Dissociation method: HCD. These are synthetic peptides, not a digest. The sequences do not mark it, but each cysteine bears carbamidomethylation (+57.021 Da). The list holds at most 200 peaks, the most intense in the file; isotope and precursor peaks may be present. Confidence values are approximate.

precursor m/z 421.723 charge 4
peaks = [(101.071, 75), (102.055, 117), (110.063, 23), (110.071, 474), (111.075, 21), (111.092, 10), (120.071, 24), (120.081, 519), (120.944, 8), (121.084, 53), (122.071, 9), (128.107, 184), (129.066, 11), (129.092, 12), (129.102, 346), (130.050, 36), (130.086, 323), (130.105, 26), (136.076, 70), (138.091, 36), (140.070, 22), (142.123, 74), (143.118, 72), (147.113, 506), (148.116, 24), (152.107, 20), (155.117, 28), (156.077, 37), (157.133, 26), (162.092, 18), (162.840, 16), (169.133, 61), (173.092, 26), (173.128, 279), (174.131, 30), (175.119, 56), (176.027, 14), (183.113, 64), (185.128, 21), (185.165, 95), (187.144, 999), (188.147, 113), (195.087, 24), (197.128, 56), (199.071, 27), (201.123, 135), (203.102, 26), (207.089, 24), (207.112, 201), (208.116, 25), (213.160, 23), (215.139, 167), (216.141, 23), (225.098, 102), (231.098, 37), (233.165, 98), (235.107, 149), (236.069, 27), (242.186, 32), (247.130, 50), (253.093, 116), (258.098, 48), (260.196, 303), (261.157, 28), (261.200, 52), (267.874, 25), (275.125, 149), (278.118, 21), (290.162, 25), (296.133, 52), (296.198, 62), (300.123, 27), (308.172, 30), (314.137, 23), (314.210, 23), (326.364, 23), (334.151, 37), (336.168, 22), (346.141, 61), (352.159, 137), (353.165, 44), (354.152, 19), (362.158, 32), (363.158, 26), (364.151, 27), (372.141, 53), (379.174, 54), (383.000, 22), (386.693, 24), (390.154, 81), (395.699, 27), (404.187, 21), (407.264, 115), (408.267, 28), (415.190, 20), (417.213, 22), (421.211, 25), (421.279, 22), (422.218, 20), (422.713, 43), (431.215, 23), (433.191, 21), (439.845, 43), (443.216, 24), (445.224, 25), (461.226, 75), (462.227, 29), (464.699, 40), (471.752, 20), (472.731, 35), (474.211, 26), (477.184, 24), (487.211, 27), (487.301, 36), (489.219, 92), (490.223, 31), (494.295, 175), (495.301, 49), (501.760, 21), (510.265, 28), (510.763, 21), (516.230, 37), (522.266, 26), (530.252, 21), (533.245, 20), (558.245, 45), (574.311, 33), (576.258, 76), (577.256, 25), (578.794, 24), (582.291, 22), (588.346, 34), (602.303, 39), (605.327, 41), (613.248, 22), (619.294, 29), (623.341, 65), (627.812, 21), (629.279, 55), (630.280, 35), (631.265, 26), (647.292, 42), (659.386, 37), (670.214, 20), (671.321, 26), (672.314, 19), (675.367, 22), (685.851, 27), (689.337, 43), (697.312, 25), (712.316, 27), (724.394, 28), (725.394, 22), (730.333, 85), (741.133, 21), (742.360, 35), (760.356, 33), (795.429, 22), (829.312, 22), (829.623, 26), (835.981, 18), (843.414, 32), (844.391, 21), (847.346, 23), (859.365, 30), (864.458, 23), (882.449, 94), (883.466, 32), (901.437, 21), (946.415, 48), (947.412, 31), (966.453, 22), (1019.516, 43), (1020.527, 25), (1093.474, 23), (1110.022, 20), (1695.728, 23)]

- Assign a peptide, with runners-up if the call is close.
  VTIVDHHSATESFIK - 99%

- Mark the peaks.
  120.081: imm(F) | 147.113: y1 | 110.071: imm(H) | 129.102: y1-H2O | 130.086: y1-NH3 | 260.196: y2 | 173.128: a2 | 494.295: y4 | 352.159: internal VDH | 201.123: b2 | 102.055: imm(E) | 407.264: y3 | 882.449: y8 | 489.219: internal VDHH | 390.154: internal DHH | 623.341: y5 | 183.113: b2-H2O | 296.198: b3-H2O | 346.141: internal ESF-H2O | 121.084: imm(F) isotope | 261.200: y2 isotope | 296.133: internal HSA | 495.301: y4 isotope | 353.165: internal VDH isotope | 1019.516: y9 | 605.327: y5-H2O | 362.158: internal HHS | 242.186: y2-H2O | 490.223: internal VDHH isotope | 174.131: a2 isotope | 408.267: y3 isotope | 724.394: y6 | 510.265: y9++ | 685.851: y12++ | 364.151: internal ESF | 522.266: b10-H2O++ | 130.105: y1-H2O isotope | 1020.527: y9 isotope | 445.224: b8++ | 578.794: y10++ | 148.116: y1 isotope | 477.184: internal DHHS | 864.458: y8-H2O | 314.210: b3 | 795.429: y7 | 725.394: y6 isotope | 417.213: p-H2O++++ | 510.763: y9++ isotope | 433.191: internal HHSA | 111.075: imm(H) isotope | 471.752: b9-H2O++